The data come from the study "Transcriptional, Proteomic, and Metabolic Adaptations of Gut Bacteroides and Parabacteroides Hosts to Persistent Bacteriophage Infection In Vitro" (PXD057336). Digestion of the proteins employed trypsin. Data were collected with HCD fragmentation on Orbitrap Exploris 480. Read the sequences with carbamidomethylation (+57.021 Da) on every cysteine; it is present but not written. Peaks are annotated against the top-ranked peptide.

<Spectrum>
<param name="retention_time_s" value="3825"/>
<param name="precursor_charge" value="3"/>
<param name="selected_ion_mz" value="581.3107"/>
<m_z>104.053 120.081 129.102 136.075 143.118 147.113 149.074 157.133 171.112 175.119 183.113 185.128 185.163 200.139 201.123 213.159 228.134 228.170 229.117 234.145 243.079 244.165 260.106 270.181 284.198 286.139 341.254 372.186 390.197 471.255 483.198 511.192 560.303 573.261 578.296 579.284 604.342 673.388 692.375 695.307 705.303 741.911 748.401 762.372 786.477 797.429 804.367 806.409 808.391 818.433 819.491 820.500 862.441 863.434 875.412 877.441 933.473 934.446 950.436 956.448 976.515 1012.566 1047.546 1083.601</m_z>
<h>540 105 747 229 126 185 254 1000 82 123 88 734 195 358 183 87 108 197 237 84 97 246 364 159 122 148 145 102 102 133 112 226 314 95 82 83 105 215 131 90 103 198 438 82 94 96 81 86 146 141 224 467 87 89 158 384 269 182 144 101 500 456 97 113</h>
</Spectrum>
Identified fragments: 147.113 (y1), 390.197 (y3), 560.303 (y5), 673.388 (y6), 786.477 (y7), 1012.566 (y9), 1083.601 (y10), 692.375 (y13++), 741.911 (y14++), 260.106 (b2), 956.448 (b9), 129.102 (y1-H2O), 372.186 (y3-H2O), 797.429 (y15-NH3++), 243.079 (b2-NH3), 284.198 (int ILG), 104.053 (imm(M))
Interpretation: MQVGDKAPEILGINEK
How sure: very strong, 99%
Lower-ranked matches: -
Mods: none
Formula: C75H128N20O25S
Source protein: thioredoxin-dependent peroxiredoxin (DWX27_03315, A0A412PG88)
Position in protein: 2-17
Observed mass: 1740.910 Da
Order not fixed by the main ion series: M1-Q2, G4-K6, P8-E9, G12-I13, N14-E15